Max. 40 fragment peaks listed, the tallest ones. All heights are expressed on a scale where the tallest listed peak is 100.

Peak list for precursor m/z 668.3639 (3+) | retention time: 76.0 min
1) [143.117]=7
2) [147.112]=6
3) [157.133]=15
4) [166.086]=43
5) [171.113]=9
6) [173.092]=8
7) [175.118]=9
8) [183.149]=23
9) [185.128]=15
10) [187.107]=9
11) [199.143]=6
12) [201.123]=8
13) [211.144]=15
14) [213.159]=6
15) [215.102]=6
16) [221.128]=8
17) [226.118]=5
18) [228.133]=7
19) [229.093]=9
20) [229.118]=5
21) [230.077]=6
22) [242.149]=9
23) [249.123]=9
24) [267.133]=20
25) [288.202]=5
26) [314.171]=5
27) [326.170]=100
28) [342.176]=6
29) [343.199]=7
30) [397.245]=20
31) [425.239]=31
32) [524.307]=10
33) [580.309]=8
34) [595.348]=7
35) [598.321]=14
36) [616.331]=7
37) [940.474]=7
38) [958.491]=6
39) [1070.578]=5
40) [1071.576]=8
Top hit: LAGTSSVINDLPLDVVAATF (0.90)
Precursor error: +3.8 ppm | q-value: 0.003 | Neutral mass: 2002.070 Da
Fragment assignments:
1) [143.117]=7 <?>
2) [147.112]=6 <?>
3) [157.133]=15 <a2>
4) [166.086]=43 <y1>
5) [171.113]=9 <?>
6) [173.092]=8 <?>
7) [175.118]=9 <?>
8) [183.149]=23 <?>
9) [185.128]=15 <b2>
10) [187.107]=9 <?>
11) [199.143]=6 <?>
12) [201.123]=8 <?>
13) [211.144]=15 <?>
14) [213.159]=6 <?>
15) [215.102]=6 <?>
16) [221.128]=8 <?>
17) [226.118]=5 <?>
18) [228.133]=7 <?>
19) [229.093]=9 <?>
20) [229.118]=5 <?>
21) [230.077]=6 <?>
22) [242.149]=9 <b3>
23) [249.123]=9 <y2-H2O>
24) [267.133]=20 <y2>
25) [288.202]=5 <?>
26) [314.171]=5 <int. DVV>
27) [326.170]=100 <int. DLP>
28) [342.176]=6 <?>
29) [343.199]=7 <b4>
30) [397.245]=20 <?>
31) [425.239]=31 <int. PLDV>
32) [524.307]=10 <int. PLDVV>
33) [580.309]=8 <?>
34) [595.348]=7 <int. PLDVVA>
35) [598.321]=14 <b7-H2O>
36) [616.331]=7 <b7>
37) [940.474]=7 <b10-H2O>
38) [958.491]=6 <b10>
39) [1070.578]=5 <?>
40) [1071.576]=8 <b11>

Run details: The peptides come from proteins digested with trypsin. Which fragmentation method? HCD.